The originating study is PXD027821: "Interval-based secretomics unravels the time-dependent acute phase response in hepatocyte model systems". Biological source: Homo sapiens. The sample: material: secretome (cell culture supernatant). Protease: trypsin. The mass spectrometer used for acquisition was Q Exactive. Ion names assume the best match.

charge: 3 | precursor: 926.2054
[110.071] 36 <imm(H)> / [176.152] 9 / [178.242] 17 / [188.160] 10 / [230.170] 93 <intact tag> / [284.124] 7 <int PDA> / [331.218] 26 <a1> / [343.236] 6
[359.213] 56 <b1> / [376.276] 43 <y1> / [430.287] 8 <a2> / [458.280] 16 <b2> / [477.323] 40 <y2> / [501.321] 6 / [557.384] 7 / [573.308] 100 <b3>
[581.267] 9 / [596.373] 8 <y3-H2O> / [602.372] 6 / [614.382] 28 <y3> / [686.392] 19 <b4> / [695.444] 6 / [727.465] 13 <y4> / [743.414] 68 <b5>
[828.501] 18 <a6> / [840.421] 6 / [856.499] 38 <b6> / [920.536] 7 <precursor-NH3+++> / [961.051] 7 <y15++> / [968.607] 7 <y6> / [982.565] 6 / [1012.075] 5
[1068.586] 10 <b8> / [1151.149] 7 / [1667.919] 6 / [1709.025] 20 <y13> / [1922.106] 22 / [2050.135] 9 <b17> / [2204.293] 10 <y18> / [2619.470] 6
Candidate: [TMT6plex]-EVDIGIPDATGRLEILQIHTK[TMT6plex] 99%
Formula: C118[13C]8H212N30[15N]2O37
Precursor error: +1.6 ppm
Bonds covered: 12 of 20
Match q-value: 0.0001
Neutral mass: 2775.594 Da